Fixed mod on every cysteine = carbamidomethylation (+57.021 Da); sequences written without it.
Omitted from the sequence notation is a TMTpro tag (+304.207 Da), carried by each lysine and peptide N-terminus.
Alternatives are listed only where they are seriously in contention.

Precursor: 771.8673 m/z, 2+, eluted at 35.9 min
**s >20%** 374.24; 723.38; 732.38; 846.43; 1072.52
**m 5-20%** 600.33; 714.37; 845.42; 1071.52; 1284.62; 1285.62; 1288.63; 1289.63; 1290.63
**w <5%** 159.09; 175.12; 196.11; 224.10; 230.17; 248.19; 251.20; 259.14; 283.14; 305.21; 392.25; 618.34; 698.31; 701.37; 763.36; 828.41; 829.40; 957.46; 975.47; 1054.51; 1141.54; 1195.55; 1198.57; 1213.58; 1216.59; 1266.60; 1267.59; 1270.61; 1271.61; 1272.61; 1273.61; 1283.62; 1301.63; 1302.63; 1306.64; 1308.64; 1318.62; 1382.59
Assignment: S(+79.97)PEPGQTWTR (confidence 90%)
Error: +0.0 ppm | Share of listed intensity explained: 12% | Bond coverage: 3 of 9 | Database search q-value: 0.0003 | Taxon: Homo sapiens
Marked peaks: 175.12 y1; 845.42 y7; 1071.52 y9; 698.31 b3; 259.14 y2-NH3; 828.41 y7-NH3; 957.46 y8-NH3; 1054.51 y9-NH3; 600.33 b3-H3PO4; 763.36 precursor-NH3++; 159.09 Imm-W; 305.21 cleaved tag

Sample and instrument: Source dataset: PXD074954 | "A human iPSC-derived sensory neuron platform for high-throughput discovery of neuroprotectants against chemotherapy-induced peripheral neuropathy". Material from Homo sapiens was analysed. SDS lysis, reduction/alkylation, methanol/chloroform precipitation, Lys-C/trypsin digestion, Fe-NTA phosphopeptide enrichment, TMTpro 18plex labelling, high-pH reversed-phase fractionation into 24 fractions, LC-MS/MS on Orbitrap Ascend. The sample: run type: fraction series; extract: Fe-NTA phosphopeptide enrichment; fraction: 7. Enzymatic digestion was performed using trypsin. Instrument: Orbitrap Ascend, HCD.